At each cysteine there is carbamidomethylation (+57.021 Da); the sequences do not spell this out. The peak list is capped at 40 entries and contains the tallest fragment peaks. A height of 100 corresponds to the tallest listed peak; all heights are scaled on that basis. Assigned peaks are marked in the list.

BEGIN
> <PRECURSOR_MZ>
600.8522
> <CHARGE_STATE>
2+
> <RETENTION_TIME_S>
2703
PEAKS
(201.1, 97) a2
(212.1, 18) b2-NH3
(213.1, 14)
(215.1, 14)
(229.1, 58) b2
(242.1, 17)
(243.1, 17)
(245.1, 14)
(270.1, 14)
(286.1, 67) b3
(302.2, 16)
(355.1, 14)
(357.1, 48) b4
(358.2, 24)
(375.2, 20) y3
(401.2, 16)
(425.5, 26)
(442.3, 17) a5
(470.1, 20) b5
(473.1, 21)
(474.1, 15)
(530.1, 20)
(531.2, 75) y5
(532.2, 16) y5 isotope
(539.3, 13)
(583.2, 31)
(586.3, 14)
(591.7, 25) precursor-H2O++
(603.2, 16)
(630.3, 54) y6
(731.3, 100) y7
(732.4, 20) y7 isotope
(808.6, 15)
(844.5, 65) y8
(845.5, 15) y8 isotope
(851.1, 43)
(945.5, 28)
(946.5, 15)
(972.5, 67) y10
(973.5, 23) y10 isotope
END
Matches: {"DLGALTVGVVTR": 0.99}
Calculated monoisotopic mass: 1199.6874 Da; Explained intensity: 66%; Protein: Cell division protein FtsZ (ftsZ, P17865); Residues: 123-134; Species: Bacillus subtilis; Residues whose order the peaks leave open: D1-L2, G8-V9, V10-R12

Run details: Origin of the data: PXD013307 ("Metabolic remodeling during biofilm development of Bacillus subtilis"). Species: Bacillus subtilis subsp. subtilis NCIB 3610 = ATCC 6051 = DSM 10. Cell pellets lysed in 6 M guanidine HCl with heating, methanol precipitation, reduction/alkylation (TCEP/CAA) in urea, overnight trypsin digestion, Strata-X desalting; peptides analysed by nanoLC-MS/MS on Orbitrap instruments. Recorded for this sample: strain: NCIB 3610; material: pellicle biofilm cells; time: 28 h. Protease for the digest: trypsin. Fragmentation used: HCD. Fragment tolerance: 0.5 m/z.